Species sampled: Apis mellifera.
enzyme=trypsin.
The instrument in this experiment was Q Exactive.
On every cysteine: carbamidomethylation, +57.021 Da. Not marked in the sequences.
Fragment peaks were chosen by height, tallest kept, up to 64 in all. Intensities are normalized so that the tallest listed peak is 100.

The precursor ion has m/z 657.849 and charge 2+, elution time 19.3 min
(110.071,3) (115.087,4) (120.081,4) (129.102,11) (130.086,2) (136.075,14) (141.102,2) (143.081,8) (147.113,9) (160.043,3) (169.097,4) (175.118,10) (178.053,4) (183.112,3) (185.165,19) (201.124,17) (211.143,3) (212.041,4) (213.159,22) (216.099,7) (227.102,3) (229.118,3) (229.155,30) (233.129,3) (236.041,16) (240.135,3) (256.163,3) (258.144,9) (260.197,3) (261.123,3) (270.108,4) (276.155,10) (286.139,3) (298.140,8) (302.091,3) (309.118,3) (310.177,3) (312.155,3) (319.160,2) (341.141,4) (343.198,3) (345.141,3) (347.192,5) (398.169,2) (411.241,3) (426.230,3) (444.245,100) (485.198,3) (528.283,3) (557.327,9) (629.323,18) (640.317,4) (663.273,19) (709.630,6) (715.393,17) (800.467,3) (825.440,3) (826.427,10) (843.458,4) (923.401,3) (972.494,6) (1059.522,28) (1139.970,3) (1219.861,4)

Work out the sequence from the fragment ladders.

For precursor m/z 657.849 and charge 2+: neutral mass 1313.683 Da.

With water plus a proton (19.018) as the starting point, the y ladder from the C-terminus reads:
y1 147.113: +128.095 = K
y2 276.155: +129.042 = E
y3 347.192: +71.037 = A
y4 444.245: +97.053 = P
y5 557.327: +113.082 = L/I
y7 715.393: +158.066 = a gap that could be A + S, or G + T
y8 843.458: +128.065 = Q
y9 972.494: +129.036 = E
y10 1059.522: +87.028 = S
End of the y ladder to MH+: 255.17 = a gap that could be R + V

Take a proton (1.007) as the start and read the b series from the N-terminus:
b2 143.081: +142.074 = possibly A + A
b3 256.163: +113.082 = L/I
b4 343.198: +87.035 = S

So far the sequence reads (142.074 Da)LSEQ(158.066 Da)LPAEK, with masses in place of the unread parts. I and L are not distinguished.

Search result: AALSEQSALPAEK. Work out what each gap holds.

The gap of 142.074 is AA, calculated 142.074.
The gap of 158.066 is SA, calculated 158.069.
Its calculated mass is 1313.683 Da, and the precursor gives 1313.683.

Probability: 99%
Ion assignments: y1 (147.113), y2 (276.155), y3 (347.192), y4 (444.245), y5 (557.327), y7 (715.393), y8 (843.458), y9 (972.494), y10 (1059.522), b2 (143.081), b3 (256.163), b4 (343.198), y1-H2O (129.102), y1-NH3 (130.086), y2-H2O (258.144), y4-H2O (426.230), y8-H2O (825.440), y8-NH3 (826.427), a2 (115.087), int. PA-CO (141.102), int. PA (169.097), int. LS-H2O (183.112), int. LS (201.124), int. LP (211.143), int. QS (216.099), int. PAE (298.140), int. SEQ (345.141)